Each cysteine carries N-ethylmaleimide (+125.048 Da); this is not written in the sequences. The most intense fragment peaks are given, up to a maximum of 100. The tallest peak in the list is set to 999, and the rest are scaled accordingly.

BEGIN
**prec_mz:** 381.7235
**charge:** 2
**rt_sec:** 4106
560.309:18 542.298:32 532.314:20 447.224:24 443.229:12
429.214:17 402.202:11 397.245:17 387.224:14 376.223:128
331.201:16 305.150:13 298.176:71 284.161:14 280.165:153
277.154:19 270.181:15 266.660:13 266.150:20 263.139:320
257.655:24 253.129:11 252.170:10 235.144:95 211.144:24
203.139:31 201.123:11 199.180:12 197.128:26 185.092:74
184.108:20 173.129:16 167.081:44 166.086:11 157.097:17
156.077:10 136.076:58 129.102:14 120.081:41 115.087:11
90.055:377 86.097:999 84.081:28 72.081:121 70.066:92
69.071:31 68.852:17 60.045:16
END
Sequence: VYLPSIA (favoured, 75%); or anything else (outside chance, 25%)
Measured neutral mass: 761.432 Da
Fragment ions: [(90.06, "y1"), (203.14, "y2"), (387.22, "y4"), (263.14, "b2"), (376.22, "b3"), (560.31, "b5"), (542.30, "b5-18"), (235.14, "a2"), (532.31, "a5"), (157.10, "PS-28 internal"), (167.08, "PS-18 internal"), (173.13, "SI-28 internal"), (185.09, "PS internal"), (201.12, "SI internal"), (211.14, "LP internal"), (277.15, "YL internal"), (280.17, "LPS-18 internal"), (298.18, "LPS internal"), (60.05, "imm S"), (70.07, "imm P"), (72.08, "imm V"), (86.10, "imm L/I"), (136.08, "imm Y")]

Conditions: Sample organism: Caenorhabditis elegans. Recorded for this sample: material: whole worms; genotype: wild type; time: day 5 of adulthood; extract: diGly (K-ε-GG) peptide enrichment; treatment: vector RNAi (control). Protein cleavage by trypsin. Instrument used: Q Exactive HF. Fragmentation used: HCD.